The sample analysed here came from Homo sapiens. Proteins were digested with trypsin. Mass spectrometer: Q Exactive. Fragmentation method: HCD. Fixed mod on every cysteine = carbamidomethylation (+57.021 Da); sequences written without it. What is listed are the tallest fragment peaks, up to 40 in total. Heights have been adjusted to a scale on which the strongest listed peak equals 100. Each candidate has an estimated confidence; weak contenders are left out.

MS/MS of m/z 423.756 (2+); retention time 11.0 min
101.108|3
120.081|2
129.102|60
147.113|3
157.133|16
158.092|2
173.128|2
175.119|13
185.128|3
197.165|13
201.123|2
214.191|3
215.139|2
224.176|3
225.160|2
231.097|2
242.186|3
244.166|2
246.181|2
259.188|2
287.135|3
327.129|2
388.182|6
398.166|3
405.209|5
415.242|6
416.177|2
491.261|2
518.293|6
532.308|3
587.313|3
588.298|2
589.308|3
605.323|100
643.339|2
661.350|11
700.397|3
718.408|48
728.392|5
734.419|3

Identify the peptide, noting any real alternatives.
KISITER, 99%

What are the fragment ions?
101.108 [a1+]; 158.092 [y1-NH3+]; 173.128 [internal IS-CO]; 175.119 [y1+]; 201.123 [internal IS]; 214.191 [a2+]; 215.139 [internal IT]; 224.176 [b2-H2O+]; 225.160 [b2-NH3+]; 231.097 [internal TE]; 242.186 [b2+]; 287.135 [y2-NH3+]; 388.182 [y3-NH3+]; 405.209 [y3+]; 415.242 [prec-NH3++]; 518.293 [y4+]; 587.313 [y5-H2O+]; 588.298 [y5-NH3+]; 605.323 [y5+]; 700.397 [y6-H2O+]; 718.408 [y6+]

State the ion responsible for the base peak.
m/z 605.323 is due to y5+, that is, the last 5 residues (SITER), charge 1+.

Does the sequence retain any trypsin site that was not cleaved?
1; cleavage was missed after K1.